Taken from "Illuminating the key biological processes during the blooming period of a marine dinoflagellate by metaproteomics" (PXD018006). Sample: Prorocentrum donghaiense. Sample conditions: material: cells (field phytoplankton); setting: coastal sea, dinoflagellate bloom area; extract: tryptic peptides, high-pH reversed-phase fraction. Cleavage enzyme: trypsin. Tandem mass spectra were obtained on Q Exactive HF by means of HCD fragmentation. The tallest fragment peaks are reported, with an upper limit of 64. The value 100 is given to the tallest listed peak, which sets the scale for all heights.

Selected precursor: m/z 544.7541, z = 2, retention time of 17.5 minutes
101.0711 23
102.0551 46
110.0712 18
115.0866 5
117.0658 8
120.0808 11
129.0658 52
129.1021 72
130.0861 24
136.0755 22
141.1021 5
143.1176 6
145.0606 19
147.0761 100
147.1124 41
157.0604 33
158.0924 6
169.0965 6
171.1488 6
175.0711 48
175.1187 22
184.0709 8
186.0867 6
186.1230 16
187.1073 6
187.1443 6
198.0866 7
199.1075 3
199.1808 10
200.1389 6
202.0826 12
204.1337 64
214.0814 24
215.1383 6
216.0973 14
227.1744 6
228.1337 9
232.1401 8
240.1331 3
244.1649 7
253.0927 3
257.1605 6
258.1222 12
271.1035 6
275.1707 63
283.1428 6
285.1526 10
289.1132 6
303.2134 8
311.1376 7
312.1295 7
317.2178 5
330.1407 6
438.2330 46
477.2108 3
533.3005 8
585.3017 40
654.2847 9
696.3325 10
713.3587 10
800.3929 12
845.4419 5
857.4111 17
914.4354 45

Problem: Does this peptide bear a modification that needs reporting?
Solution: No, there is none to report.

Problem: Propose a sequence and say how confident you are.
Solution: SSGGSQFYAGK 0.99

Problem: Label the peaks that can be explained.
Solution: 147.1124 (y1), 204.1337 (y2), 275.1707 (y3), 438.2330 (y4), 585.3017 (y5), 713.3587 (y6), 800.3929 (y7), 857.4111 (y8), 914.4354 (y9), 175.0711 (b2), 289.1132 (b4), 129.1021 (y1-H2O), 130.0861 (y1-NH3), 186.1230 (y2-H2O), 187.1073 (y2-NH3), 257.1605 (y3-H2O), 696.3325 (y6-NH3), 157.0604 (b2-H2O), 214.0814 (b3-H2O), 271.1035 (b4-H2O), 147.0761 (a2), 117.0658 (SG-CO internal), 129.0658 (AG internal), 145.0606 (SG internal), 184.0709 (SGG-H2O internal), 198.0866 (SQ-H2O internal), 202.0826 (SGG internal), 216.0973 (SQ internal), 283.1428 (FY-CO internal), 311.1376 (FY internal), 330.1407 (GGSQ internal), 101.0711 (immonium Q), 120.0808 (immonium F), 136.0755 (immonium Y)

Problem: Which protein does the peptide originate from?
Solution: fructose-bisphosphate aldolase (PCOR1329_LOCUS15955, A0ABN9QY44, Prorocentrum cordatum), residues 412 to 422; it is shared, with other genes numbering 1.

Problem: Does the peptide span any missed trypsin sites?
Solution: Missed sites: 0.

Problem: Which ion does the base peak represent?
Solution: m/z 147.0761, ion a2, the first 2 residues (SS), charge 1+, minus CO.

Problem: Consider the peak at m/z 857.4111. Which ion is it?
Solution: Ion: y8. m/z: 857.4111. Corresponds to the last 8 residues (GSQFYAGK), charge 1+.